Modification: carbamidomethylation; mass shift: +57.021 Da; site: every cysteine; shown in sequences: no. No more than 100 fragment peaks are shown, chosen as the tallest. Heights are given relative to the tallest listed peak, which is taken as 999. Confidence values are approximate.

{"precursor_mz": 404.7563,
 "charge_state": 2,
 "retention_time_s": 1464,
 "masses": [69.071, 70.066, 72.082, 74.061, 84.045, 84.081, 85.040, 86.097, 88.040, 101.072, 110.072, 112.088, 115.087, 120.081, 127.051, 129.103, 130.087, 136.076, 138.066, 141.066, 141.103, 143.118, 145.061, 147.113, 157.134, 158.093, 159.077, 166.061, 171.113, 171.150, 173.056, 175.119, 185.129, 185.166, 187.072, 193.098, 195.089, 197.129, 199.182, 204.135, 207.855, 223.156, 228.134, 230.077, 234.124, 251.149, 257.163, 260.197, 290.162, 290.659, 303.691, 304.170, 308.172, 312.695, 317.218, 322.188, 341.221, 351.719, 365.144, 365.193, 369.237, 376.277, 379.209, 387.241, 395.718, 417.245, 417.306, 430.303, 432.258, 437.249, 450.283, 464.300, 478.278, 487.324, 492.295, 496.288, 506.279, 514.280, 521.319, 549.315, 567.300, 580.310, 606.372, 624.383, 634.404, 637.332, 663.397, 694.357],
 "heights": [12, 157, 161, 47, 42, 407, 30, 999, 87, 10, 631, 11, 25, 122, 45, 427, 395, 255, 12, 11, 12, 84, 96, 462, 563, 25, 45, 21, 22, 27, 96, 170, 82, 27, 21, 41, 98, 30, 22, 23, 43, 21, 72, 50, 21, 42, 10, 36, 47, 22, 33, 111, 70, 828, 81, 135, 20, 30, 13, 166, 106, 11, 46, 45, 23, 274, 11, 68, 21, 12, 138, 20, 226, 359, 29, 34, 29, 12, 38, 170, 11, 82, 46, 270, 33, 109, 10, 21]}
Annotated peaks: 147.11 (y1 +K) | 260.20 (y2 +I) | 317.22 (y3 +G) | 430.30 (y4 +L) | 487.32 (y5 +G) | 624.38 (y6 +H) | 312.70 (y6^2) | 369.24 (y7^2 +L) | 185.13 (b2 +AL) | 322.19 (b3 +H) | 379.21 (b4 +G) | 492.30 (b5 +L) | 549.32 (b6 +G) | 129.10 (y1-H2O) | 130.09 (y1-NH3) | 157.13 (a2) | 464.30 (a5) | 521.32 (a6) | 143.12 (GL-CO internal) | 171.11 (GL internal) | 195.09 (HG internal) | 223.16 (LH-CO internal) | 228.13 (GLG internal) | 251.15 (LH internal) | 308.17 (LHG internal) | 341.22 (GLGI internal) | 365.19 (HGLG internal) | 84.08 (immonium K-NH3) | 86.10 (immonium L/I) | 110.07 (immonium H)
ID: ALHGLGIK, probability 99%
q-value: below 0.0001
Neutral mass: 807.498 Da
Residues the ladder does not order: none

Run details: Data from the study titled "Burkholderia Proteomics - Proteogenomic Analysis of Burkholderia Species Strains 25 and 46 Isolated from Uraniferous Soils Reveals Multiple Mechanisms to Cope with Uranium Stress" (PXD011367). The sample analysed here came from Burkholderia sp. H5.7(2011). Sample conditions: strain: SRS-46; genome: SAMN08567954; material: cells; treatment: untreated (no uranium); dose: 0 µM uranium; time: 1 day; medium: 4 M medium with 0.04% yeast extract. Digested with trypsin. Acquisition instrument: Q Exactive.